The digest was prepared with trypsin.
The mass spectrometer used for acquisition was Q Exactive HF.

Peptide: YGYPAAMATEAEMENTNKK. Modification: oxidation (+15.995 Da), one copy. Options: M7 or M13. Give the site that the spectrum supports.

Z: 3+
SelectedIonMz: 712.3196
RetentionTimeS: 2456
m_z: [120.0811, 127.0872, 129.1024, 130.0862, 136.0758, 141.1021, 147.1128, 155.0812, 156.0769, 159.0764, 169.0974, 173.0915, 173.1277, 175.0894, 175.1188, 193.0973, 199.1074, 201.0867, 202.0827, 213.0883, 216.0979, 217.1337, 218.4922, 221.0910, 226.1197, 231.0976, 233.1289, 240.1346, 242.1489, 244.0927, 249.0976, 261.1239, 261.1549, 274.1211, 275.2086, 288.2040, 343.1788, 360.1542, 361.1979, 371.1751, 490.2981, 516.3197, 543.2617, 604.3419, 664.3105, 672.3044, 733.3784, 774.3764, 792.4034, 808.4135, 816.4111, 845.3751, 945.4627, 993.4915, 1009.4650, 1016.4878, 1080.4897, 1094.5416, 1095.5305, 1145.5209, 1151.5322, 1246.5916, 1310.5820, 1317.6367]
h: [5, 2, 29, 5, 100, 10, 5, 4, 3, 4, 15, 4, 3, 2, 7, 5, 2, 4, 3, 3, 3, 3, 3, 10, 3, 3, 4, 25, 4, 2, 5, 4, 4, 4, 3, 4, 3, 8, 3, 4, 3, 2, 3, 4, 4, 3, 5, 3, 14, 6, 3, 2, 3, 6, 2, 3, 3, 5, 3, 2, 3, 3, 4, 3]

Ion(s) y8 at 1009.4650, y9 at 1080.4897 and y11 at 1310.5820: match for M13, no match for M7. The position is M13, as in YGYPAAMATEAEM(+15.99)ENTNKK.

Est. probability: 99%
Assignments: 147.1128 [y1]; 275.2086 [y2]; 490.2981 [y4]; 604.3419 [y5]; 733.3784 [y6]; 1009.4650 [y8]; 1080.4897 [y9]; 1310.5820 [y11]; 221.0910 [b2]; 129.1024 [y1-18]; 130.0862 [y1-17]; 945.4627 [y8-64]; 1246.5916 [y11-64]; 193.0973 [a2]; 240.1346 [internal PAA]; 274.1211 [internal AAM]; 371.1751 [internal PAAM]; 543.2617 [internal PAAMAT]; 136.0758 [immonium Y]